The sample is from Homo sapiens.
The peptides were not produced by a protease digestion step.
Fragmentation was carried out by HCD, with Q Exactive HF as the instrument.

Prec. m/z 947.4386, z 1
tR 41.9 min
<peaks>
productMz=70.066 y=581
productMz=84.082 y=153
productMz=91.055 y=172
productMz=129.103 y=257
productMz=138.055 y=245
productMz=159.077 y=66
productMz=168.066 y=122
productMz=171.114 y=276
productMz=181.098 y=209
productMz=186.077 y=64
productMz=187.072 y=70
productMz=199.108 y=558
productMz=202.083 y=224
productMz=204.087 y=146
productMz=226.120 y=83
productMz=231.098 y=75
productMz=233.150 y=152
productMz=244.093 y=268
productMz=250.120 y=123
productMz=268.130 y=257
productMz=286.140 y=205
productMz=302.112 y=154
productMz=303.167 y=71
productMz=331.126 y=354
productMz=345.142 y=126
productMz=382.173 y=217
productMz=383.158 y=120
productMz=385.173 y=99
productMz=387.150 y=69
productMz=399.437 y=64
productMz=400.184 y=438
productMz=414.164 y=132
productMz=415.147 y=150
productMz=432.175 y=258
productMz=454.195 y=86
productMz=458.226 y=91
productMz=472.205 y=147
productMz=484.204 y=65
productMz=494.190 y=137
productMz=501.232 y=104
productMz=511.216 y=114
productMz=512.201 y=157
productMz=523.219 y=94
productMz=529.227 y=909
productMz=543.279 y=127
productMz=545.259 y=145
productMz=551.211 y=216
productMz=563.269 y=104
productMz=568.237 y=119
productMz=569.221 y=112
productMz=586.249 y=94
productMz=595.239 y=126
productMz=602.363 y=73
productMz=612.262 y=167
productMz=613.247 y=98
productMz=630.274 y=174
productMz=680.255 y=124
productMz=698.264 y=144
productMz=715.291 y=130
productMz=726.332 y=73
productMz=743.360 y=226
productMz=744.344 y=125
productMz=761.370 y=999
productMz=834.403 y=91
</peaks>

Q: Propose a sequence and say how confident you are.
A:
1. GEPTSNETL (0.99)

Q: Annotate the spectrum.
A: 70.066 is imm P | 159.077 is a2 | 187.072 is b2 | 233.150 is y2 | 268.130 is PTS-H2O internal | 286.140 is PTS internal | 331.126 is SNE internal | 345.142 is NET internal | 385.173 is b4 | 400.184 is PTSN internal | 432.175 is TSNE internal | 454.195 is b5-H2O | 458.226 is y4-H2O | 472.205 is b5 | 529.227 is PTSNE internal | 545.259 is y5-H2O | 563.269 is y5 | 568.237 is b6-H2O | 569.221 is b6-NH3 | 586.249 is b6 | 630.274 is PTSNET internal | 698.264 is b7-NH3 | 715.291 is b7 | 743.360 is y7-H2O | 744.344 is y7-NH3 | 761.370 is y7

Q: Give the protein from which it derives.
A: Protein smoothened (SMO, Q99835), residues 304 to 312.